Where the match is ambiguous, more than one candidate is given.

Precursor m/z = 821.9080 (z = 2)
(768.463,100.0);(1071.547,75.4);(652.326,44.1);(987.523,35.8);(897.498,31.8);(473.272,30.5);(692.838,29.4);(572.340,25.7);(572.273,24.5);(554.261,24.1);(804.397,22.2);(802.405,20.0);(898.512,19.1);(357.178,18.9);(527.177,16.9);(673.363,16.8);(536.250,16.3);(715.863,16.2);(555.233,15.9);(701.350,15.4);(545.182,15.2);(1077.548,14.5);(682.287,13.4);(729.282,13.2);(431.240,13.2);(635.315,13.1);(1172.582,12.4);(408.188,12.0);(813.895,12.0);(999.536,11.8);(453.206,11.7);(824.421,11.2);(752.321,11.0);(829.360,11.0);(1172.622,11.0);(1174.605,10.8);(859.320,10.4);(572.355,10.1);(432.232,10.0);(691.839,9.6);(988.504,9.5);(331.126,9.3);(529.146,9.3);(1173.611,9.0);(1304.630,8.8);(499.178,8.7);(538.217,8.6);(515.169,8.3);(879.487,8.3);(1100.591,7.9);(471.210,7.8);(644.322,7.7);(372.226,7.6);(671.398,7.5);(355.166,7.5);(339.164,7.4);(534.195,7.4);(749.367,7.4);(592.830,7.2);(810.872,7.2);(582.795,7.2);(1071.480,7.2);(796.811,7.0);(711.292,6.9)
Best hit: ELNNTC(pam)EPVVTQPK, probability 0.99
Modified residues: propionamide on C6; Chemical formula: C69H115N19O25S; Calculated mass: 1641.8032 Da; Precursor error: -1.1 ppm; Explained intensity: 44%; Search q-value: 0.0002; Organism: Homo sapiens; Neutral mass: 1641.801 Da
Peak annotations:
- 339.164: b3-H2O
- 357.178: b3
- 372.226: y3
- 453.206: b4-H2O
- 471.210: b4
- 473.272: y4
- 554.261: b5-H2O
- 555.233: b5-NH3
- 572.273: b5
- 572.340: y5
- 635.315: y11-NH3++
- 671.398: y6
- 691.839: y12-H2O++
- 729.282: b6-NH3
- 768.463: y7
- 879.487: y8-H2O
- 897.498: y8
- 1071.480: b9
- 1071.547: y9
- 1172.582: y10

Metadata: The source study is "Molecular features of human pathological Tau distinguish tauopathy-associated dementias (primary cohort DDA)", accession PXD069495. The sample was obtained from Homo sapiens. Experimental condition: material: cerebral cortex; clinical group: Alzheimer disease; extract: sarkosyl-insoluble fraction. Digestion protease: trypsin. Spectra from timsTOF Pro.